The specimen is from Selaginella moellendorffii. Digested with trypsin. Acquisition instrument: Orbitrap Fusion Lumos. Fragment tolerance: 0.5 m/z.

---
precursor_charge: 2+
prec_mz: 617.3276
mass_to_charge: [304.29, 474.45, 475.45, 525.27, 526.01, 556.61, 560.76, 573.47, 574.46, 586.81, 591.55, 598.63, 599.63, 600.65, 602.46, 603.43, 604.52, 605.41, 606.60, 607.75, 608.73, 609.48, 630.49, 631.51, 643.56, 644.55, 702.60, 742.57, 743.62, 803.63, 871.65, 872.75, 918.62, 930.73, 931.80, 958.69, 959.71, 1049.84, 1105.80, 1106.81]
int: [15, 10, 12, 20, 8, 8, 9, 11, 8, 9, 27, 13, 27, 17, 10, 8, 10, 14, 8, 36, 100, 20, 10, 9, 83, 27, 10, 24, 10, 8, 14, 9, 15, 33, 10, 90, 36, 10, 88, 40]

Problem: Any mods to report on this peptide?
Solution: The answer is no.

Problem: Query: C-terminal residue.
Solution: Arginine [R].

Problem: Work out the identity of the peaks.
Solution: 304.29 = y2+, 474.45 = b4-H2O+, 475.45 = b4-NH3+, 573.47 = b5-H2O+, 591.55 = b5+, 608.73 = precursor-H2O++, 643.56 = y5+, 644.55 = y5+ M+1, 742.57 = y6+, 743.62 = y6+ M+1, 871.65 = y7+, 872.75 = y7+ M+1, 930.73 = b8+, 931.80 = b8+ M+1, 958.69 = y8+, 959.71 = y8+ M+1, 1105.80 = y9+, 1106.81 = y9+ M+1

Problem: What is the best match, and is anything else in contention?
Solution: KFSEVPLEER
Assignment confidence: confident, 99%
Also possible: n/a

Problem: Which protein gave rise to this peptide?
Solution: long-chain-alcohol oxidase (SELMODRAFT_116855, D8SH84), residues 18 to 27 (not unique: other genes encoding it, 2).